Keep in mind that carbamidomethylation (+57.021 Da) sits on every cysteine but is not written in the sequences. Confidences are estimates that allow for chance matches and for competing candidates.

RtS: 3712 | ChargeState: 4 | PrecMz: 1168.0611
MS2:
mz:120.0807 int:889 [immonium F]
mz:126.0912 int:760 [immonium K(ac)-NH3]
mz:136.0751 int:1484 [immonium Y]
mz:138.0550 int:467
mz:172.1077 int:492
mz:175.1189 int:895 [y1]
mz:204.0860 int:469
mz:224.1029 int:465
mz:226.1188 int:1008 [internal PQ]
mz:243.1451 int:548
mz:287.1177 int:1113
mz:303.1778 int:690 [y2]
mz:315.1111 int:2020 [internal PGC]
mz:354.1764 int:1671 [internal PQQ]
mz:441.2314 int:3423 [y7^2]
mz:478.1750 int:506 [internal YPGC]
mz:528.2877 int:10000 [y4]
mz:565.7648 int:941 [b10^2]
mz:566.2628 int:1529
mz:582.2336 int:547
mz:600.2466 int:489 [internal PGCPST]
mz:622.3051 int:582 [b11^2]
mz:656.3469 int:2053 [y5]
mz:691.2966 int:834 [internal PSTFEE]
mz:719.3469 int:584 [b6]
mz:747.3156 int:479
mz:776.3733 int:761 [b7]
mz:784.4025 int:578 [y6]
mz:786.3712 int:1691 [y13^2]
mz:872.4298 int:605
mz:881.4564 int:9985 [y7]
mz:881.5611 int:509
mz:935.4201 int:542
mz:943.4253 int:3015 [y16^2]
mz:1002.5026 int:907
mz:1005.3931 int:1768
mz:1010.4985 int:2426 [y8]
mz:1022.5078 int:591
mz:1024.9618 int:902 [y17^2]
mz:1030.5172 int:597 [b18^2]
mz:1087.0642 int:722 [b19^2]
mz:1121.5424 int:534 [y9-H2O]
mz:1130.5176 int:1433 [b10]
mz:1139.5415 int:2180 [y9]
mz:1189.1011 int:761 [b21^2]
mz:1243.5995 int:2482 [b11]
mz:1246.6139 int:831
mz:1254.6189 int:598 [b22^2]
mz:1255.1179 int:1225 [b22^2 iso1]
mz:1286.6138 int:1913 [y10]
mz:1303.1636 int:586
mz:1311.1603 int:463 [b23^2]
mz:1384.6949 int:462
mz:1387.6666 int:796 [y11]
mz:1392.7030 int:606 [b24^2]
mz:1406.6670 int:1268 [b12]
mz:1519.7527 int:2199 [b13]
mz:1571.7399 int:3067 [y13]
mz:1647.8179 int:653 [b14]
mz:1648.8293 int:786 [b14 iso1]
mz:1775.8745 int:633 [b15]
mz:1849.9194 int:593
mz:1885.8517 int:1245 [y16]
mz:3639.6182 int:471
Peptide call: RPSYTNGPQEIYIQQGK(+42.01)GIFGMIYPGCPSTFEEPQQPQQR (fair, 75%)

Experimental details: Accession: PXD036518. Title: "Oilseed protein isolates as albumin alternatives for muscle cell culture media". Conditions of this sample: organism: Glycine max; material: soybean protein isolate; extract: alkaline extraction, acid precipitation, soluble at pH 7.2, ultrafiltration 3 kDa. Proteins were cut into peptides with trypsin. For these measurements the instrument was Orbitrap Exploris 480 and fragmentation was done by HCD.